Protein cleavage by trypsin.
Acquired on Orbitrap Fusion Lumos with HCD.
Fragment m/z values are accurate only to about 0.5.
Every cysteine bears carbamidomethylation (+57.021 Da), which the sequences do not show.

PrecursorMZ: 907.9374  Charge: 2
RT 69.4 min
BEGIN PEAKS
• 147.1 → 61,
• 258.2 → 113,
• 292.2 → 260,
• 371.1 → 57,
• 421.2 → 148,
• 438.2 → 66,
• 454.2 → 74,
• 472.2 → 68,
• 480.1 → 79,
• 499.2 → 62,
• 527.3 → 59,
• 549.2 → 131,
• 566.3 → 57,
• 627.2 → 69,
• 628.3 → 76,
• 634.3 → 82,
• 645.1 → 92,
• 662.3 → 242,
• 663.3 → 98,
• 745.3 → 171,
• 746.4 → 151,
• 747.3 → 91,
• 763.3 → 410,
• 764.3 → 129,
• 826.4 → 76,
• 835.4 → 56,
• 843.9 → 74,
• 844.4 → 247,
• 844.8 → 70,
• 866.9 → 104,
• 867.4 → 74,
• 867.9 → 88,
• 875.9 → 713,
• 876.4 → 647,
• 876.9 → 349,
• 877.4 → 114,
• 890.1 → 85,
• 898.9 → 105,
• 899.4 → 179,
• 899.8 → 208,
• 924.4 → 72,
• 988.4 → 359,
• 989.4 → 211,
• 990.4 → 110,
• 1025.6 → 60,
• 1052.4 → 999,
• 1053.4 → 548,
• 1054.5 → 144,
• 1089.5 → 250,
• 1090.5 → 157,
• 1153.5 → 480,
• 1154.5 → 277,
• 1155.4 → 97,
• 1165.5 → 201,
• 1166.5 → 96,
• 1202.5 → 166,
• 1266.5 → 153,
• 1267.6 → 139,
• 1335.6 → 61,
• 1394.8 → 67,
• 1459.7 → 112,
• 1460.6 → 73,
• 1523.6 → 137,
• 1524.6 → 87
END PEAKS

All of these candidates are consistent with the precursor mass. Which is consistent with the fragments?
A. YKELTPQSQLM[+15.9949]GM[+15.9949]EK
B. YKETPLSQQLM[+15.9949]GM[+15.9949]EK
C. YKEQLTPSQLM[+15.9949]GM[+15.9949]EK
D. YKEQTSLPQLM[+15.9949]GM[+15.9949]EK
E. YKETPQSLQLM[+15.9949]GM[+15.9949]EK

Final answer: C, YKEQLTPSQLM[+15.9949]GM[+15.9949]EK.

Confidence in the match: 99%
Annotated peaks: 147.1 -> y1 | 258.2 -> y2-H2O | 292.2 -> b2 | 421.2 -> b3 | 480.1 -> y4 | 549.2 -> b4 | 627.2 -> y5 | 634.3 -> a5 | 662.3 -> b5 | 663.3 -> b5 isotope | 745.3 -> b6-H2O | 763.3 -> b6 | 764.3 -> b6 isotope | 898.9 -> p-H2O^2+ | 1052.4 -> y9 | 1053.4 -> y9 isotope | 1153.5 -> y10 | 1154.5 -> y10 isotope | 1266.5 -> y11 | 1267.6 -> y11 isotope | 1335.6 -> b11 | 1394.8 -> y12 | 1523.6 -> y13 | 1524.6 -> y13 isotope